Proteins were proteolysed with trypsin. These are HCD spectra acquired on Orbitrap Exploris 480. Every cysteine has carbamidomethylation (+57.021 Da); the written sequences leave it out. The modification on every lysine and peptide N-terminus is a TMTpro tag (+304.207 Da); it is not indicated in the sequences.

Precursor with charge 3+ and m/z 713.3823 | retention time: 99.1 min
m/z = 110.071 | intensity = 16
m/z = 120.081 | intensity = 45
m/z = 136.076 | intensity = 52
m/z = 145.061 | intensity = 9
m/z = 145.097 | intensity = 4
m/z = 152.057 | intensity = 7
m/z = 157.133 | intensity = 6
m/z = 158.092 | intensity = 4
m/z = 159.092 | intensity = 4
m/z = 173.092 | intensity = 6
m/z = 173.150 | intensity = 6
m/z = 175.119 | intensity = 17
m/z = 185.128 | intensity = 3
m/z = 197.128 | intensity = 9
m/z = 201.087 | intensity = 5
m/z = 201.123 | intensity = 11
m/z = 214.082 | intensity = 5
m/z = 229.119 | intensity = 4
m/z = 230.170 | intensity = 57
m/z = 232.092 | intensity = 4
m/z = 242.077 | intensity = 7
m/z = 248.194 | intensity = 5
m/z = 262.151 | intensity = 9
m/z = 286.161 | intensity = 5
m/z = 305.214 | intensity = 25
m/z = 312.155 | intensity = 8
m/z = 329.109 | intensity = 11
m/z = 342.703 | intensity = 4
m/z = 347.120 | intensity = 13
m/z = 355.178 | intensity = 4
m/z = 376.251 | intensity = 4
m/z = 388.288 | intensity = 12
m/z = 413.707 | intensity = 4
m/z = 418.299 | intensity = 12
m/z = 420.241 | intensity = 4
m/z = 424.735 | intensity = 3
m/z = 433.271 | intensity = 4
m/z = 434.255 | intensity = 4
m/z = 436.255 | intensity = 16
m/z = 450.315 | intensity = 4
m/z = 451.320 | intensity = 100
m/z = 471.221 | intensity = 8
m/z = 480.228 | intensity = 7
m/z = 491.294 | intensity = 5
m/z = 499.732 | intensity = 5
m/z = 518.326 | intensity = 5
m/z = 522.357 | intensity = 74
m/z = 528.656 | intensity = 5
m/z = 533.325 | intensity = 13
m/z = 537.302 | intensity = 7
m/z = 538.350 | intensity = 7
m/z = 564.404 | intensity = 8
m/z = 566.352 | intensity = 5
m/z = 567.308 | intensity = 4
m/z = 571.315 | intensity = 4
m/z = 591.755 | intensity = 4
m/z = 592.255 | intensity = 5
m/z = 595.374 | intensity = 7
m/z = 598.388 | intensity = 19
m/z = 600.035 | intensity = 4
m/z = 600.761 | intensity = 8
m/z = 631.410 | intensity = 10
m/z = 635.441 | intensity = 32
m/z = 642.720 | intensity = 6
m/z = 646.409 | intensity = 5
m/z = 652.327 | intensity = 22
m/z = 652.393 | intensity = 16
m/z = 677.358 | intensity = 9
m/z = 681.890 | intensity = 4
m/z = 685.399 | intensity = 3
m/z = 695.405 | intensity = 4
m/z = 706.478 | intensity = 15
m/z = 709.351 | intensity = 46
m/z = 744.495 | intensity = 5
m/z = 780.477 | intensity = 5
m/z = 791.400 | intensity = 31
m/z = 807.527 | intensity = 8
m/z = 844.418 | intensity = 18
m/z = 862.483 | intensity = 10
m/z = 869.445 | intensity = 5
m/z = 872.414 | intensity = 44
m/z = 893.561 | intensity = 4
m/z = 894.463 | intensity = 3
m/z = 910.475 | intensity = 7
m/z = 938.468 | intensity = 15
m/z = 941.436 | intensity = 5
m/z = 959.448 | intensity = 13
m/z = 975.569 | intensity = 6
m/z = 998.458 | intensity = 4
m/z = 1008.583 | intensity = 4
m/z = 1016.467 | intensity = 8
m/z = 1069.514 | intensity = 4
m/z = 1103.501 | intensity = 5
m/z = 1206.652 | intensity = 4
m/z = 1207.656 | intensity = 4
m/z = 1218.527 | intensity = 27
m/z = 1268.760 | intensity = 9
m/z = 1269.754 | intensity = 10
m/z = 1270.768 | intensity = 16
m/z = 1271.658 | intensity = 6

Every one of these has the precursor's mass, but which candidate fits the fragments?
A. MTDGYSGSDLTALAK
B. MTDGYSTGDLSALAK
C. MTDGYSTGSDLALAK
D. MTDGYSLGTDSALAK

Final answer: A, MTDGYSGSDLTALAK.

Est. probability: 99%
Identified fragments: 136.076 (imm Y); 145.061 (internal SG); 145.097 (internal TA-CO); 157.133 (internal AL-CO); 173.092 (internal TA); 185.128 (internal AL); 201.123 (internal DL-CO); 214.082 (internal SGS-H2O); 229.119 (internal DL); 232.092 (internal SGS); 305.214 (whole tag); 347.120 (internal SGSD); 436.255 (b1); 451.320 (y1); 518.326 (y7++); 522.357 (y2); 537.302 (b2); 635.441 (y3); 652.327 (b3); 706.478 (y4); 709.351 (b4); 807.527 (y5); 844.418 (a5); 872.414 (b5); 941.436 (b6-H2O); 959.448 (b6); 998.458 (b7-H2O); 1016.467 (b7); 1103.501 (b8); 1218.527 (b9)